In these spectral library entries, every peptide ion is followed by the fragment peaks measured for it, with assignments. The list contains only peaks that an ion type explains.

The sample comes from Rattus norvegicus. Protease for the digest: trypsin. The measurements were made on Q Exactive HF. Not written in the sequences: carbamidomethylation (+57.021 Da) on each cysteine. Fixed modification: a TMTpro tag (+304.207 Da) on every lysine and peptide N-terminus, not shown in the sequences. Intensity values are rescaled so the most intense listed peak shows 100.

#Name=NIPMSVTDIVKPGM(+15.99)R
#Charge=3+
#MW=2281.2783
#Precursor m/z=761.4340
#Mass	abundance (%)	assignment
175.1188	23	y(1)
305.2143	33	tag ion
412.2303	32	y(4)-CH4SO
419.2572	46	b(1)
476.2287	18	y(4)
504.3468	22	a(2)
532.3414	64	b(2)
829.4555	14	b(5)-H2O
844.5329	11	y(5)-CH4SO
847.4665	15	b(5)
943.6026	17	y(6)-CH4SO
1056.6851	46	y(7)-CH4SO
1120.6831	17	y(7)
1162.6093	29	b(8)
1171.7134	12	y(8)-CH4SO
1272.7612	41	y(9)-CH4SO
1336.7581	12	y(9)
1458.8643	15	y(11)-CH4SO
1686.9532	100	y(13)-CH4SO
1750.9504	27	y(13)
1807.0652	30	b(11)
Confidence in the match: 99%

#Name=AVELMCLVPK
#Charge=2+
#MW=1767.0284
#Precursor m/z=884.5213
#Mass	abundance (%)	assignment
305.2146	11	tag ion
348.2567	8	a(1)
376.2518	18	b(1)
451.3202	14	y(1)
475.3202	14	b(2)
548.3731	100	y(2)
604.3630	27	b(3)
647.4417	11	y(3)
689.4521	3	a(4)
717.4476	29	b(4)
760.5253	3	y(4)
820.4912	3	a(5)
848.4869	22	b(5)
920.5558	6	y(5)
980.5226	8	a(6)
990.5098	3	b(6)-H2O
1008.5179	36	b(6)
1051.5989	4	y(6)
1093.6089	6	a(7)
1121.6027	35	b(7)
1192.6758	4	a(8)
1220.6714	37	b(8)
Confidence in the match: 99%

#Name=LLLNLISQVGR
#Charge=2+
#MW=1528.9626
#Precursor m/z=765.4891
#Mass	abundance (%)	assignment
158.0924	1	y(1)-NH3
175.1189	4	y(1)
232.1403	1	y(2)
305.2146	6	tag ion
390.3038	4	a(1)
418.2985	11	b(1)
531.3824	5	b(2)
546.2997	2	y(5)
644.4667	4	b(3)
659.3839	2	y(6)
756.4843	2	parent-H2O++
758.5099	8	b(4)
772.4681	2	y(7)
869.4860	2	y(8)-NH3
871.5936	8	b(5)
886.5112	6	y(8)
984.6780	3	b(6)
999.5951	7	y(9)
1112.6793	13	y(10)
1529.9698	100	parent
Confidence in the match: 99%

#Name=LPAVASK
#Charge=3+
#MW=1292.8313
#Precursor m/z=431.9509
#Mass	abundance (%)	assignment
141.1021	1	internal PA-CO
143.1178	3	internal AV-CO
159.0764	3	internal AS
169.0970	2	internal PA
171.1127	2	internal AV
305.2143	10	tag ion
390.3035	9	a(1)
418.2983	75	b(1)
451.3197	32	y(1)
515.3510	11	b(2)
520.3415	3	y(2)-H2O
538.3518	46	y(2)
558.3932	15	a(3)
586.3880	100	b(3)
591.3781	8	y(3)-H2O
609.3887	29	y(3)
657.4617	4	a(4)
685.4565	16	b(4)
690.4472	1	y(4)-H2O
708.4573	3	y(4)
756.4935	1	b(5)
Confidence in the match: 99%

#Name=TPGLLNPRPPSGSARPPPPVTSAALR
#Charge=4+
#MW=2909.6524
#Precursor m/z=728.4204
#Mass	abundance (%)	assignment
175.1187	3	y(1)
406.2618	2	b(1)
560.3367	1	b(3)
673.4207	2	b(4)
786.5042	1	b(5)
814.4794	2	y(8)
900.5485	1	b(6)
911.5292	4	y(9)
1008.5835	3	y(10)
1105.6366	11	y(11)
1153.7006	2	b(8)
1660.9135	1	y(17)
1740.9397	1	y(18)-NH3
1757.9650	12	y(18)
1778.0349	1	a(15)
1806.0293	7	b(15)
1994.0927	4	y(20)-NH3
2011.1199	2	y(20)
2108.1372	2	y(21)-NH3
2463.3813	1	b(22)-H2O
2488.3799	4	y(25)-NH3
2505.4028	8	y(25)
2524.4314	1	a(23)
2552.4280	3	b(23)
2595.4702	2	a(24)
2623.4619	4	b(24)
2910.6543	100	parent
Confidence in the match: 99%